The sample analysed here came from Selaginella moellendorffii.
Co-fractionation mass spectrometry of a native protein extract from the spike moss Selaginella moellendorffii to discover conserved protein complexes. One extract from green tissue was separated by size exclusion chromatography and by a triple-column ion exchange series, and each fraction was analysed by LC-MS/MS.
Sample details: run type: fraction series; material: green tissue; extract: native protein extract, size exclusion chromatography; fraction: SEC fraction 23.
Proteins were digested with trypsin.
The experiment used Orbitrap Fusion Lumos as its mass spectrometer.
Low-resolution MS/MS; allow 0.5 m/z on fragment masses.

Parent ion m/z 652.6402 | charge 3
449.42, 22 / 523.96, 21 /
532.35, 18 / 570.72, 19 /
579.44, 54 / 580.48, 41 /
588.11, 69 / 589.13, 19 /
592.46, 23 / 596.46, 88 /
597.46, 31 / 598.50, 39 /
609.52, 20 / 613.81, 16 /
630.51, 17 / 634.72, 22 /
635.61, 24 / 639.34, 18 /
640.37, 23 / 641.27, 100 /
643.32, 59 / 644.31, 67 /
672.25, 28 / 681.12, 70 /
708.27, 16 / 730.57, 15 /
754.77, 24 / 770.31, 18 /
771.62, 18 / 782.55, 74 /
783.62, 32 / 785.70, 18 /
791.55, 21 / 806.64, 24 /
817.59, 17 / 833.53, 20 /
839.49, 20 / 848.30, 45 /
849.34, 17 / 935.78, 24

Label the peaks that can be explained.
596.46  y6
782.55  y7
681.12  b11++
588.11  b10++
848.30  y15++
783.62  y7 iso1
597.46  y6 iso1
754.77  b12++
449.42  y5
791.55  y14++
523.96  b9++
570.72  y10++
817.59  b7
613.81  y11++
730.57  b6

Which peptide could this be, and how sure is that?
NFIHFASNDQWFTSGGK, probability 99%

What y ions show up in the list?
y5, y6, y7, y10, y11, y14 and y15.